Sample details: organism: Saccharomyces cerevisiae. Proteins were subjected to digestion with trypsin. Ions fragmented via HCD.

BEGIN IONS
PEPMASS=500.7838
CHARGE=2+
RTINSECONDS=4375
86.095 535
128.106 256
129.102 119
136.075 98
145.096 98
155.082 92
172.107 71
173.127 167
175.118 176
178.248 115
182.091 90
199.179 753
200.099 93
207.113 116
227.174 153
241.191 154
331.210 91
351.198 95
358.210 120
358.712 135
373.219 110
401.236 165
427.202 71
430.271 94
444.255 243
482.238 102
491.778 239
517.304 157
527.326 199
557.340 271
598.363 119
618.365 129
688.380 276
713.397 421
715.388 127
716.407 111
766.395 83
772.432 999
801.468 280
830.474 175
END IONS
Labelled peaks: 175.118 [y1]; 373.219 [y3]; 444.255 [y4]; 557.340 [y5]; 688.380 [y6]; 801.468 [y7]; 401.236 [y7(2+)]; 182.091 [b2-H2O]; 427.202 [b4-NH3]; 172.107 [a2]; 491.778 [parent-H2O(2+)]; 86.095 [immonium L/I]
Leading candidate: QALMLAPTR
Assignment confidence: firm
Theoretical neutral mass: 999.5535 Da
Bonds covered: 6 of 8
Cleavage: one end was not made by the enzyme